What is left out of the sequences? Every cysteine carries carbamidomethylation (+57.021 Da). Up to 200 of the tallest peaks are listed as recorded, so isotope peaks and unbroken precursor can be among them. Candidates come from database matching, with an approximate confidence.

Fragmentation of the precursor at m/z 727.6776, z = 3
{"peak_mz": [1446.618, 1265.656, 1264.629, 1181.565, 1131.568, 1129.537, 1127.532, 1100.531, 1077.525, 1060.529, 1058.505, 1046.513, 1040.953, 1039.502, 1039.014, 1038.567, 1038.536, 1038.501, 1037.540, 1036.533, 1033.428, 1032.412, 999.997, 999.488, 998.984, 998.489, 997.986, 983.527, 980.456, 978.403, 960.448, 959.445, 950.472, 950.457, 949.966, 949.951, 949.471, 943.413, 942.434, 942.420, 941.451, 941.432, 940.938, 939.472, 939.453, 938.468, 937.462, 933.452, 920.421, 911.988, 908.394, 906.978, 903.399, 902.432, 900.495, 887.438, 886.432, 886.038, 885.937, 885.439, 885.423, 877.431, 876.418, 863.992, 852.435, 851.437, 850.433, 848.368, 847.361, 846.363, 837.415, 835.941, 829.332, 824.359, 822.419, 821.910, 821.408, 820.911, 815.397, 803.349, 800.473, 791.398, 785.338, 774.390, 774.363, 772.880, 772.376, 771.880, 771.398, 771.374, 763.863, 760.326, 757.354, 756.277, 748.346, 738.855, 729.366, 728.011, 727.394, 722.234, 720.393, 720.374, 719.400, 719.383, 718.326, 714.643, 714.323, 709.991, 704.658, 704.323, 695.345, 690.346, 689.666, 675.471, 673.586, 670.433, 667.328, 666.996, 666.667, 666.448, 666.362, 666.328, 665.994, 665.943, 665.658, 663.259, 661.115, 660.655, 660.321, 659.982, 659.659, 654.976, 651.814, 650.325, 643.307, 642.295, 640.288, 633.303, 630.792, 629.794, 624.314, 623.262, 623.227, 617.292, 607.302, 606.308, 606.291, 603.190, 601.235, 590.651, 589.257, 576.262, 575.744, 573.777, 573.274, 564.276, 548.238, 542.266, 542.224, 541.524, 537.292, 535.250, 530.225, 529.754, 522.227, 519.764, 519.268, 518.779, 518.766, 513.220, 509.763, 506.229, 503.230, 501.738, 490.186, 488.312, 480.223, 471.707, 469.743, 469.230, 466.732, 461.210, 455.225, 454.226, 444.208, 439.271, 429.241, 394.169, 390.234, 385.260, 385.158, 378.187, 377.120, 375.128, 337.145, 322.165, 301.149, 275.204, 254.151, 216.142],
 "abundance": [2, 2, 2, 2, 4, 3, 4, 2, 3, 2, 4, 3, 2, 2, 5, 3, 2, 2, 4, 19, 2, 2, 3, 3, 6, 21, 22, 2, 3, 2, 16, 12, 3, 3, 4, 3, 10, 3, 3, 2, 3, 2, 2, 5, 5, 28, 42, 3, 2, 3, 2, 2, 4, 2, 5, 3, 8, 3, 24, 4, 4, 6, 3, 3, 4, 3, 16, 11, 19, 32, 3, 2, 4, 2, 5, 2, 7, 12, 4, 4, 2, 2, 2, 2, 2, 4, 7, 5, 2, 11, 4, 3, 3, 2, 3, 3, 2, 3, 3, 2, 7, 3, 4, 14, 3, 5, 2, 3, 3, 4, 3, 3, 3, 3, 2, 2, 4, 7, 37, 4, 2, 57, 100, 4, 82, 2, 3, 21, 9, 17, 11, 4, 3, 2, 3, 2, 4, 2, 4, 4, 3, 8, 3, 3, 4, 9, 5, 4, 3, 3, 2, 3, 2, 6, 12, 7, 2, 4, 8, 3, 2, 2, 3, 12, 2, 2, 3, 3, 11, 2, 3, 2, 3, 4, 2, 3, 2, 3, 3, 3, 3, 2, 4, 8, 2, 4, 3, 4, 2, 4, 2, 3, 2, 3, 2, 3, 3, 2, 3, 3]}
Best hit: DAPQEVYNDIVSMISEDKK
Chance of being right: 99%
Modified residues: none
Chemical formula: C93H149N23O35S
Monoisotopic mass: 2180.0307 Da
Matched intensity: 49%
Bonds covered: 15 of 18
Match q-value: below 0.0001
Protein match: Gastric triacylglycerol lipase (LIPF, P07098)
Protein's organism: Homo sapiens
Precursor neutral mass: 2180.011 Da
Peptide ends: one end was not made by the enzyme
Order taken from the database: D1-A2, S15-E16
Fragment ions: y17^3+ isotope at 665.99, y17^3+ at 665.66, y17^3+ 2nd isotope at 666.33, y8 at 937.46, y17^3+ 3rd isotope at 666.67, y8 isotope at 938.47, y17^2+ at 997.99, y17^2+ isotope at 998.49, y9 at 1036.53, y7 at 850.43, y14^2+ at 820.91, y9^2+ at 518.77, y13^2+ at 771.37, y16^2+ at 949.47, y5 at 606.31, internal PQEV at 454.23, b6-NH3 at 623.26, y13^2+ 2nd isotope at 772.38, y14^2+ isotope at 821.41, y17^2+ 2nd isotope at 998.98, y13^2+ isotope at 771.88, y8 2nd isotope at 939.47, b4-H2O at 394.17, y15^2+ at 885.44, y16^2+ isotope at 949.97, b7 at 803.35, b6 at 640.29, y13^2+ 3rd isotope at 772.88, internal PQEV isotope at 455.23, y9 isotope at 1037.54, y6 at 719.40, y17^2+ 3rd isotope at 999.49, y9^2+ isotope at 519.27, internal PQEVY at 617.29, y8^2+ at 469.23, y9-H2O^2+ at 509.76, y15-H2O^2+ at 876.42, y11-NH3^2+ at 624.31, y7 isotope at 851.44, y16^2+ 2nd isotope at 950.47, y9 2nd isotope at 1038.54, y2 at 275.20, y16-NH3^2+ isotope at 941.43, y3 at 390.23, y14^2+ 2nd isotope at 821.91, y16-NH3^2+ at 940.94, b9 at 1032.41, y8-NH3 at 920.42, b7-H2O at 785.34, y11 at 1264.63

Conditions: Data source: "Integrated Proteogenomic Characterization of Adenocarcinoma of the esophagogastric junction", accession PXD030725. This sample is of Homo sapiens origin. Recorded for this sample: material: esophagogastric junction tissue. Digest: trypsin. Spectra were acquired on autoflex.